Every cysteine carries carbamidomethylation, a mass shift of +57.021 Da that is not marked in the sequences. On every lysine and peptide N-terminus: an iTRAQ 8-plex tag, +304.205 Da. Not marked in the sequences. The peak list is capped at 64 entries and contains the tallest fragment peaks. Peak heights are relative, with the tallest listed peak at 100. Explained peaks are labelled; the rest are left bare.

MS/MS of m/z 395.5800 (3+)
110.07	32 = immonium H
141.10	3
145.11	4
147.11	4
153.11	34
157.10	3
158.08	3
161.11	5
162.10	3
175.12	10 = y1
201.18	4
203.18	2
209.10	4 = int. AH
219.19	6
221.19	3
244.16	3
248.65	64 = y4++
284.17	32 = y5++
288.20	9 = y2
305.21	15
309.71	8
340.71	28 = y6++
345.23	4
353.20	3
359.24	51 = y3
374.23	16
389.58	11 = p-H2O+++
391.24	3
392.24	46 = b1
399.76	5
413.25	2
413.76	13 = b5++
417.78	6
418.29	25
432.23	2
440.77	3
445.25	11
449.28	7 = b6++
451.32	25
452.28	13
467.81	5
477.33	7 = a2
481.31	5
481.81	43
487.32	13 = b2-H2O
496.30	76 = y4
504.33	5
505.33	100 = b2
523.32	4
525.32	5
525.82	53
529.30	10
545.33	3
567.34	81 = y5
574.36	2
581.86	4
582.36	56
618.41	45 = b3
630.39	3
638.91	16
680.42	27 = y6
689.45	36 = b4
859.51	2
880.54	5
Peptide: SILAHALR 90%
Elemental formula: C46[13C]7H93N16[15N]O13; Precursor error: -13.7 ppm; Explained intensity: 61%; Protein match: PRP1 splicing factor N-terminal domain-containing protein (PTTT1_LOCUS10470, A0A8J9T0Z1); Precursor neutral mass: 1183.718 Da; Order taken from the database: none

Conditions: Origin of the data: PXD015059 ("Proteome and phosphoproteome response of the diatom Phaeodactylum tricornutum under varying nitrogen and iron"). This one is from Phaeodactylum tricornutum. The sample: material: cells. Peptides were generated by digestion with trypsin. Measurements were performed with LTQ Orbitrap Velos as the instrument.